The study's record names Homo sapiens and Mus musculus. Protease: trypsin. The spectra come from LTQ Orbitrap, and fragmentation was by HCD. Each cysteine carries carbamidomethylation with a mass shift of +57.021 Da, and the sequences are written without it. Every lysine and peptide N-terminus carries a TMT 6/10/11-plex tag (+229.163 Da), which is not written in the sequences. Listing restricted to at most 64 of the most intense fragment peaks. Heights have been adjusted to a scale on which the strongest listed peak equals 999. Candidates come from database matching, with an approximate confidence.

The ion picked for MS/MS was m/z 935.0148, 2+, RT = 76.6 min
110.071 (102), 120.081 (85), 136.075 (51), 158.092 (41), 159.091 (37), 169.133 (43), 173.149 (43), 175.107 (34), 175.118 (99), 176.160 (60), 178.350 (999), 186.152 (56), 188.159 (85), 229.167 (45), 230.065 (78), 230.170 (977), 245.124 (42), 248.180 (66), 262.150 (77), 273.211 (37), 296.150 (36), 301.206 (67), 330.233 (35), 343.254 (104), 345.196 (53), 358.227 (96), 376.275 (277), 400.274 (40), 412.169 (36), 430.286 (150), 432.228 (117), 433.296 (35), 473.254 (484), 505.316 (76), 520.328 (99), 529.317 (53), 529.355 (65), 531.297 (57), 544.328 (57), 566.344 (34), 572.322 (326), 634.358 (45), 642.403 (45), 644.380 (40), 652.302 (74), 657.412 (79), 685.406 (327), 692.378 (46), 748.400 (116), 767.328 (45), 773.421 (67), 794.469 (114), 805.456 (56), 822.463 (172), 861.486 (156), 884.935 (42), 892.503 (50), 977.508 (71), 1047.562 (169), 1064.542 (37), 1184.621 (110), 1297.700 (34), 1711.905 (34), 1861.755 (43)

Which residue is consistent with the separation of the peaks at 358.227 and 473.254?
A residue mass of 115.027, that of aspartate (D), matches the observed gap of 115.027.

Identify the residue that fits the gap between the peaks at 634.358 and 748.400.
It works out to 114.042, which fits asparagine (N) (residue mass 114.043).

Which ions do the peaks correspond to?
376.275 y1 | 505.316 y2 | 634.358 y3 | 748.400 y4 | 861.486 y5 | 1047.562 y6 | 1184.621 y7 | 1297.700 y8 | 358.227 b1 | 473.254 b2 | 572.322 b3 | 685.406 b4 | 822.463 b5 | 330.233 a1 | 544.328 a3 | 657.412 a4 | 794.469 a5 | 110.071 immonium H | 159.091 immonium W | 230.170 cleaved tag

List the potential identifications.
{"QDVLHWLNEEK": "confident"}

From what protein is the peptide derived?
Serine/threonine-protein phosphatase 6 regulatory subunit 2 (PPP6R2, O75170, Homo sapiens), residues 180 to 190.

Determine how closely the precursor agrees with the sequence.
The theoretical value, m/z 935.0172, yields a relative error of -2.5 ppm.